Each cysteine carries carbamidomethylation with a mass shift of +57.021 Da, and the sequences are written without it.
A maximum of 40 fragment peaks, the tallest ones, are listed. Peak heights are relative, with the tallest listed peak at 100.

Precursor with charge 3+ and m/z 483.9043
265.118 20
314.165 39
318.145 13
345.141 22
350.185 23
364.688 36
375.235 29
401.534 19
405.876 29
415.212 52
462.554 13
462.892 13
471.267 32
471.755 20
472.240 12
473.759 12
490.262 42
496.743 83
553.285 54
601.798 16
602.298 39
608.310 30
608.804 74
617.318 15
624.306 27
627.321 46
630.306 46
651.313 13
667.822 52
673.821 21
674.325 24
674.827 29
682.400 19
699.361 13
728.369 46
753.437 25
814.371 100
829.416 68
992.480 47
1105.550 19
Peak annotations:
- y8^2, 496.743
- y10-17^2, 608.804
- y7, 829.416
- y9^2, 553.285
- y7^2, 415.212
- y8, 992.480
- y5, 627.321
- y6, 728.369
- y4, 490.262
- y5^2, 314.165
- y6^2, 364.688
- y10-18^2, 608.310
- y3, 375.235
- y11^2, 674.827
- b3, 345.141
- internal YT, 265.118
- y10^2, 617.318
Suggested sequence: TDQLYTTHDISR
P(correct): 99%
Mods: none
Precursor error: +1.0 ppm
Intensity explained: 55%
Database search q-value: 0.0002
Protein: DNA-binding response regulator (MXAN_1093, Q1DDC0)
Residues: 10-21
Species: Myxococcus xanthus
Peptide ends: one end was not made by the enzyme
Order taken from the database: I10-R12

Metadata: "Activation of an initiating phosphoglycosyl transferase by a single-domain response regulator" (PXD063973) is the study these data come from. Sample: Myxococcus xanthus DK 1622. Experimental condition: strain: DK1622 background; material: cells. Cleaved with trypsin. The peptide ions were fragmented by HCD; the mass spectrometer was Orbitrap Exploris 480.